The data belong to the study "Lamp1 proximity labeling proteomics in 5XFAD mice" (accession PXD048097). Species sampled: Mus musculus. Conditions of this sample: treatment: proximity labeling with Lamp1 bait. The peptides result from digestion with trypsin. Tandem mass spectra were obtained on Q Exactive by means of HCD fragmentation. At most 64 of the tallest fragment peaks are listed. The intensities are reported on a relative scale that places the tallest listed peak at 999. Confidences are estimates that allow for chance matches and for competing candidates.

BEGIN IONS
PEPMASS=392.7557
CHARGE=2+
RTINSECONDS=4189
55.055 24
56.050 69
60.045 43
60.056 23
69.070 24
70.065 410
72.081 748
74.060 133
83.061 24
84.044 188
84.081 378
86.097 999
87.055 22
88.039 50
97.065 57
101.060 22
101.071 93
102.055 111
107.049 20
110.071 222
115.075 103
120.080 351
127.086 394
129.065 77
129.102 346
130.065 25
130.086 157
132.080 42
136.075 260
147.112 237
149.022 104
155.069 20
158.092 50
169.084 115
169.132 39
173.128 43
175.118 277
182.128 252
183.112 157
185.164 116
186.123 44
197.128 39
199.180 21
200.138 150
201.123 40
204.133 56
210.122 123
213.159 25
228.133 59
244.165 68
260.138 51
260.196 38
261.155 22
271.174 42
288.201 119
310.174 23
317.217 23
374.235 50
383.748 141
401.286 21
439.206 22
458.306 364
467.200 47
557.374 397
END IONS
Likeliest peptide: QVVGLIR (firm, 99%)
Precursor mass error: +0.2 ppm; Backbone bonds with an ion: 5 of 6; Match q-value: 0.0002; Source protein: SH3 and multiple ankyrin repeat domains protein 3 (Shank3, Q4ACU6); Position in protein: 644-650; Species: Mus musculus; Observed mass: 783.497 Da
Peak assignments: 72.081 [V immonium] | 84.044 [Q-NH3 immonium] | 86.097 [L/I immonium] | 101.071 [a1] | 158.092 [y1-NH3] | 175.118 [y1] | 200.138 [a2] | 210.122 [b2-H2O] | 228.133 [b2] | 271.174 [y2-NH3] | 288.201 [y2] | 310.174 [b3-NH3] | 383.748 [parent-H2O(2+)] | 401.286 [y3] | 458.306 [y4] | 557.374 [y5]